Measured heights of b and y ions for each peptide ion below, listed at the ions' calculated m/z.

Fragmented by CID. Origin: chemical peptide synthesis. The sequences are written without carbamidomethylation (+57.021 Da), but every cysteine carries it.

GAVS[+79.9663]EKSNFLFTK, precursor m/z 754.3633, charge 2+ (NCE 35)
228.134	6	b3
248.160	29	y2
326.639	20	b6 2+
385.216	2	y6 2+
395.133	60	b4
427.176	8	b8 2+
428.732	2	y7 2+
492.779	6	y8 2+
500.710	8	b9 2+
508.313	46	y4
524.175	9	b5
557.252	10	b10 2+
630.787	8	b11 2+
640.800	32	y10 2+
652.270	14	b6
655.381	34	y5
681.310	17	b12 2+
690.334	27	y11 2+
725.853	19	y12 2+
739.302	14	b7
769.424	29	y6
853.345	7	b8
856.456	100	y7
984.551	63	y8
1000.414	16	b9
1113.498	59	b10
1260.566	27	b11
1280.592	9	y10
1361.614	19	b12
1379.661	4	y11

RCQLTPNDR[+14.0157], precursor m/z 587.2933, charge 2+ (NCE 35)
189.135	27	y1
258.132	1	y4 2+
304.162	2	y2
308.656	1	y5 2+
317.139	2	b2
445.198	3	b3
509.243	1	y8 2+
515.257	12	y4
558.282	10	b4
616.305	7	y5
659.329	29	b5
729.389	6	y6
857.448	6	y7
870.425	7	b7
985.452	100	b8
1017.478	13	y8

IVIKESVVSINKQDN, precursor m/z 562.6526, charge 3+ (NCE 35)
213.160	9	b2
248.088	5	y2
309.646	2	y5 2+
326.244	3	b3
366.188	12	y6 2+
376.146	6	y3
385.245	4	b7 2+
409.704	36	y7 2+
434.779	24	b8 2+
454.339	3	b4
459.238	26	y8 2+
478.295	29	b9 2+
504.241	16	y4
508.772	2	y9 2+
534.837	13	b10 2+
583.381	4	b5
591.858	8	b11 2+
618.284	100	y5
655.906	4	b12 2+
670.413	3	b6
680.857	2	y12 2+
719.935	24	b13 2+
731.368	19	y6
737.399	29	y13 2+
769.482	54	b7
777.448	60	b14 2+
786.933	2	y14 2+
818.400	44	y7
868.550	36	b8
917.469	3	y8
955.582	17	b9
1068.666	2	b10

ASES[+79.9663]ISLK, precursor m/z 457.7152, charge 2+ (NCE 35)
147.113	28	y1
159.076	40	b2
230.660	7	y4 2+
260.197	35	y2
288.119	30	b3
314.159	8	y5 2+
347.229	93	y3
378.681	30	y6 2+
422.197	100	y7 2+
460.313	1	y4
568.201	6	b5
627.311	48	y5
655.233	12	b6
756.354	60	y6
768.318	17	b7
843.386	16	y7

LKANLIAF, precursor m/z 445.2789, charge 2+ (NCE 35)
166.086	61	y1
237.123	70	y2
242.186	12	b2
313.223	2	b3
327.221	4	b6 2+
350.207	14	y3
362.739	13	b7 2+
388.737	3	y7 2+
427.266	24	b4
463.292	10	y4
540.350	18	b5
577.334	2	y5
648.372	21	y6
653.434	87	b6
724.472	100	b7
776.466	2	y7

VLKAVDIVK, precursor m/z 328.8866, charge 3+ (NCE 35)
147.113	21	y1
171.131	8	b3 2+
180.136	4	y3 2+
206.650	2	b4 2+
213.160	13	b2
237.650	4	y4 2+
246.181	11	y2
256.184	6	b5 2+
287.184	3	y5 2+
313.697	24	b6 2+
322.703	53	y6 2+
359.265	15	y3
370.239	7	b7 2+
386.750	100	y7 2+
412.292	3	b4
419.773	3	b8 2+
443.292	96	y8 2+
474.292	13	y4
511.360	10	b5
626.387	4	b6
644.398	7	y6

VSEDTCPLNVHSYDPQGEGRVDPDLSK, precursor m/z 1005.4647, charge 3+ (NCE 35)
347.229	6	y3
431.177	2	b4
462.256	1	y4
493.767	2	y9 2+
532.225	2	b5
559.309	55	y5
586.799	2	y11 2+
626.785	1	b11 2+
650.828	3	y12 2+
674.336	3	y6
692.256	7	b6
699.355	66	y13 2+
756.868	4	y14 2+
773.404	2	y7
789.308	1	b7
838.400	5	y15 2+
857.872	2	b15 2+
881.916	14	y16 2+
902.392	3	b8
921.902	3	b16 2+
929.505	2	y8
950.413	27	b17 2+
986.527	7	y9
1016.435	2	b9
1057.001	7	y19 2+
1113.543	2	y20 2+
1115.504	8	b10
1121.495	2	b20 2+
1162.069	50	y21 2+
1172.591	2	y11
1228.543	100	b22 2+
1242.085	9	y22 2+
1252.563	10	b11
1277.069	1	b23 2+
1292.608	11	y23 2+
1334.583	14	b24 2+
1339.595	2	b12
1350.122	6	y24 2+
1391.125	4	b25 2+
1397.702	15	y13
1414.643	3	y25 2+
1458.159	1	y26 2+
1502.658	3	b13
1617.685	41	b14
1762.824	1	y16
1842.796	1	b16